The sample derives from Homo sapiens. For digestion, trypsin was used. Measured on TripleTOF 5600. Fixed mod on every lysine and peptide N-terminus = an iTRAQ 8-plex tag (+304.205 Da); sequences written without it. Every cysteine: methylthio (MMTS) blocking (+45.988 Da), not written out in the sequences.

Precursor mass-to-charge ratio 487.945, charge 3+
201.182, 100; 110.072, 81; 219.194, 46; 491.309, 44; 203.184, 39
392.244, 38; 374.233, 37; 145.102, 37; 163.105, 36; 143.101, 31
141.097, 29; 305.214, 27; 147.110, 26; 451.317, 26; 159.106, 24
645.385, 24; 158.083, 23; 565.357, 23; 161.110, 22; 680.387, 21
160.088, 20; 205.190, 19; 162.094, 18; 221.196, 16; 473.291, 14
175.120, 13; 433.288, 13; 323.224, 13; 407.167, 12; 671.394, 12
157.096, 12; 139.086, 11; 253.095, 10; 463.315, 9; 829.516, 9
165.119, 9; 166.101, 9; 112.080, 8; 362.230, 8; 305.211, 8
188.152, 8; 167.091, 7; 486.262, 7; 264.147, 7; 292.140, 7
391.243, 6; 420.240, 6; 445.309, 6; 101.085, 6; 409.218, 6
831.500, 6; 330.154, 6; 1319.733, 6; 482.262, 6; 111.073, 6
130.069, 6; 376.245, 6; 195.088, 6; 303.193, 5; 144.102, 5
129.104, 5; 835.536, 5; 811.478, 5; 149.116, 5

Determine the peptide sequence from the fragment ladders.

The neutral mass calculated from the precursor m/z 487.945 and charge 3+ is 1460.813 Da.

Here is the y series, read from the C-terminus and starting from water plus a proton (19.018):
y1 451.317: +432.299 = K(+304.21)
y2 565.357: +114.040 = N
y3 680.387: +115.030 = D
From the end of the y ladder to the whole peptide (MH+): 781.43 = a stretch of undetermined residues

Series: b; read from: N-terminus; start: a proton (1.007):
b1 392.244: +391.237 = S with the terminal +304.21
b2 491.309: +99.065 = V
b4 645.385: +154.076 = a gap that may be G + P (this step gives no order)

From b 645.385, y 680.387 and the neutral mass: 137.06 = H

The steps fix SV<gap 154.076>HDNK, where a mass stands for residues that they leave open.

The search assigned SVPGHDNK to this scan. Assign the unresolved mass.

The gap of 154.076 is PG, calculated 154.074.
The peptide's calculated mass is 1460.820 Da.

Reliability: confident
Peak labels:
imm(H) 110.072
PGH internal 292.140
cleaved tag 305.211
b1 392.244
PGHD internal 407.167
y1 451.317
a2 463.315
y6(2+) 486.262
b2 491.309
y2 565.357
b4 645.385
y3 680.387